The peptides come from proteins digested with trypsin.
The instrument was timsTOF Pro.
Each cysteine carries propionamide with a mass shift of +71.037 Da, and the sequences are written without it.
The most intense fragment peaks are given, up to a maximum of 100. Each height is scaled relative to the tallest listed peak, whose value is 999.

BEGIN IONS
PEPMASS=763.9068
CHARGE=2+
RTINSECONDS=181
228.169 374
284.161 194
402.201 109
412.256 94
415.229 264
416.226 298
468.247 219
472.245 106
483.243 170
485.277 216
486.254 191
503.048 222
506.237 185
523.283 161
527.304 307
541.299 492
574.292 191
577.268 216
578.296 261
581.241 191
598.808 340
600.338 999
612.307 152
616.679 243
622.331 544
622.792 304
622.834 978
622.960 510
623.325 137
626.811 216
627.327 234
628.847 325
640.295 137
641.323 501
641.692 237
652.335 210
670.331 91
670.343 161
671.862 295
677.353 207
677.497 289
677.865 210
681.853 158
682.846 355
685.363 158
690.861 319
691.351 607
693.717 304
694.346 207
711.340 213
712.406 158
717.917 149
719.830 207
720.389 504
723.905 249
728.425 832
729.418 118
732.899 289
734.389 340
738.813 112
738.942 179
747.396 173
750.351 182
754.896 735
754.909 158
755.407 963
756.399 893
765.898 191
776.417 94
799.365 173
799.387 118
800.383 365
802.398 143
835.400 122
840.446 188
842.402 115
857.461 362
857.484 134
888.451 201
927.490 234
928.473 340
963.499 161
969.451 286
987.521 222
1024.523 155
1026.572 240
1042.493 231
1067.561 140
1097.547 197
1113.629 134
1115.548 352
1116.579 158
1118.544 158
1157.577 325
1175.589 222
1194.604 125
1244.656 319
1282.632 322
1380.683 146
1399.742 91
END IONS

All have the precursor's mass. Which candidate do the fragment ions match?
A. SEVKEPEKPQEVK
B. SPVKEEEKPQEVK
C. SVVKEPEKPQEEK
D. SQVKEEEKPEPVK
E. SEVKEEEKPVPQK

Choose B, SPVKEEEKPQEVK. Ion types: b and y; matched: 11 for A, 17 for B, 3 for C, 4 for D and 4 for E.

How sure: high
Fragment matches: 228.169 is y2-H2O | 284.161 is b3 | 412.256 is b4 | 485.277 is y4-H2O | 486.254 is y4-NH3 | 523.283 is b5-H2O | 541.299 is b5 | 600.338 is y5 | 622.331 is y10^2+ | 641.323 is b11^2+ | 652.335 is b6-H2O | 670.343 is b6 | 671.862 is y11^2+ | 681.853 is b12-H2O^2+ | 690.861 is b12^2+ | 720.389 is y12^2+ | 728.425 is y6 | 754.896 is prec-H2O^2+ | 755.407 is prec-NH3^2+ | 799.387 is b7 | 840.446 is y7-NH3 | 857.484 is y7 | 927.490 is b8 | 1024.523 is b9 | 1097.547 is y9-H2O | 1115.548 is y9 | 1380.683 is b12